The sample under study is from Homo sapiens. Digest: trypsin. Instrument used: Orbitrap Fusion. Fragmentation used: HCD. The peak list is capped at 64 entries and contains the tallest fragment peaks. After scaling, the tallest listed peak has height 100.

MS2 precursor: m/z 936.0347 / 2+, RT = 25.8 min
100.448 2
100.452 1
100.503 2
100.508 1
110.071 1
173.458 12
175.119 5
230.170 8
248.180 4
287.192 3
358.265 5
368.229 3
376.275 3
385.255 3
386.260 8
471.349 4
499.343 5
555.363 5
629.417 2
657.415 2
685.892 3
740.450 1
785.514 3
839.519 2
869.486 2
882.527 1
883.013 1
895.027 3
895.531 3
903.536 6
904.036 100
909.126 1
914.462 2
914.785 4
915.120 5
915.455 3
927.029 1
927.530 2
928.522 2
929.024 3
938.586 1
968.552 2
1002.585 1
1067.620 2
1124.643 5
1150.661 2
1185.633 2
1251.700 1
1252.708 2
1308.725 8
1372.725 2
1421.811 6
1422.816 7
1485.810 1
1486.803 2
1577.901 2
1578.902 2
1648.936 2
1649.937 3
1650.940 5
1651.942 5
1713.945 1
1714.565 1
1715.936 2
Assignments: y(1) +R at 175.119 | y(3) +PI at 385.255 | y(5) +GI at 555.363 | y(8) +NAE at 869.486 | y(9) +V at 968.552 | y(10) +V at 1067.620 | y(13) +GTM(ox) at 1372.725 | y(14) +I at 1485.810 | b(1) +(tmt)-G at 287.192 | b(2) +V at 386.260 | b(3) +I at 499.343 | b(5) +GT at 657.415 | b(8) +M(ox)VV at 1002.585 | b(13) at 1486.803 | y(3)-NH3 at 368.229 | y(11)-CH4SO at 1150.661 | y(12)-CH4SO at 1251.700 | y(13)-CH4SO at 1308.725 | y(14)-CH4SO at 1421.811 | b(6)-CH4SO at 740.450 | b(7)-CH4SO at 839.519 | b(8)-CH4SO at 938.586 | b(11)-CH4SO at 1252.708 | b(13)-CH4SO at 1422.816 | a(2) at 358.265 | a(3) at 471.349 | a(5) at 629.417 | precursor-CH4SO^2+ at 904.036 | precursor-H2O^2+ at 927.029 | intact tag at 230.170 | precursor-H2O^2+ isotope at 927.530
ID: (tmt)-GVIGTM(ox)VVNAEGIPIR, 0.99
Share of listed intensity explained: 68%
Bond coverage: 10 of 15
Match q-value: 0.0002
From protein: Dynein light chain roadblock-type 2 (DYNLRB2, Q8TF09)
Protein's organism: Homo sapiens